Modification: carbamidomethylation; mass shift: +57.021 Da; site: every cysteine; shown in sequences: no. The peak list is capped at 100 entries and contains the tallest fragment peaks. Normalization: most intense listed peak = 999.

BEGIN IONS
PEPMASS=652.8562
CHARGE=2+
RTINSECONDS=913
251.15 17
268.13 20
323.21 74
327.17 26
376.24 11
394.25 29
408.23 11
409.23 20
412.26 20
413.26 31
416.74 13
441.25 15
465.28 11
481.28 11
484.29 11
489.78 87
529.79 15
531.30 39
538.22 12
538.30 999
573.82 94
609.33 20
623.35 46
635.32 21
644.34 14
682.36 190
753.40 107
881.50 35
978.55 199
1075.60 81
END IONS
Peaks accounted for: 538.30 = y11++ | 978.55 = y10 | 682.36 = y7 | 753.40 = y8 | 573.82 = y12++ | 489.78 = y10++ | 1075.60 = y11 | 323.21 = internal-PPK | 623.35 = b7 | 531.30 = b11++ | 881.50 = y9 | 394.25 = internal-APPK | 327.17 = b4 | 441.25 = y9++ | 529.79 = y11-NH3++ | 644.34 = parent-NH3++ | 465.28 = internal-PKAPA
Proposed sequence: SAAPPKAPANRPGA 99%
Elemental formula: C56H93N19O17; Matched intensity: 90%; Bond coverage: 7 of 13; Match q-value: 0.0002; Protein: histidine kinase (MXAN_0612, Q1DEP3); Position in protein: 710-723; Organism: Myxococcus xanthus; Observed mass: 1303.698 Da; Residues whose order the peaks leave open: S1-A2, P8-R11, P12-A14

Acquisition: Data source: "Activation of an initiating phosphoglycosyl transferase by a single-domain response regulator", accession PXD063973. Biological source: Myxococcus xanthus DK 1622. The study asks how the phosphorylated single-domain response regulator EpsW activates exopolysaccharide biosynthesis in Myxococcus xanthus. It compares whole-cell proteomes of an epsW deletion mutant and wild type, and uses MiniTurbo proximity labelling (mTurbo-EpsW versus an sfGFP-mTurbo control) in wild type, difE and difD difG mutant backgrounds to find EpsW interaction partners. Digestion protease: trypsin. Spectra from Orbitrap Exploris 480, fragmentation method HCD.